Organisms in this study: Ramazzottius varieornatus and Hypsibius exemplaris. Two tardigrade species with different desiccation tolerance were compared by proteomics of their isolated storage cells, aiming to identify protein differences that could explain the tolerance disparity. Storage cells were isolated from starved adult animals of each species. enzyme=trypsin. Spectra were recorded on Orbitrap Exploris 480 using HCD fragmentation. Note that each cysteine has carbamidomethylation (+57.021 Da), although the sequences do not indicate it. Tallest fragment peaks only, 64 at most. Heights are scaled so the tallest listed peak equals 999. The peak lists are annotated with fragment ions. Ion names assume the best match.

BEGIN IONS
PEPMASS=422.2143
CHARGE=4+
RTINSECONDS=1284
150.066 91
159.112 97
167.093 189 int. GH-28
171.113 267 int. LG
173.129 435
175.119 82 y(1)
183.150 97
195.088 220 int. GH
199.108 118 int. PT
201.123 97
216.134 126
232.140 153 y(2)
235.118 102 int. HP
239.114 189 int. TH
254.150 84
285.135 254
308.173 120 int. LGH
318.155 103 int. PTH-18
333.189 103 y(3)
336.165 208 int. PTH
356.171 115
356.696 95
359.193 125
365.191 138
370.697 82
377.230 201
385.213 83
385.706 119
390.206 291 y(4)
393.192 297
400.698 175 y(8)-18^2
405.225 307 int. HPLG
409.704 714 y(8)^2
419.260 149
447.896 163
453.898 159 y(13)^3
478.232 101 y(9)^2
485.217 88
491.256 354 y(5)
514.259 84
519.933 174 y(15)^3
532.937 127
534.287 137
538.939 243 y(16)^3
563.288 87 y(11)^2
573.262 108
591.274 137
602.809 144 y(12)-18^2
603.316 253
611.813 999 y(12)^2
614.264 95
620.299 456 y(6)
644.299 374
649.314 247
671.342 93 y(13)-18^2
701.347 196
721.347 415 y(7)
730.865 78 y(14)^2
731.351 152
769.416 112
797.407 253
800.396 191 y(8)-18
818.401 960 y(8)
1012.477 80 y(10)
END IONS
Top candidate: AGPTHPLGHPTETGTGR [99%]
Elemental formula: C71H112N24O24
Monoisotopic mass: 1684.8281 Da
Backbone bonds with an ion: 16 of 16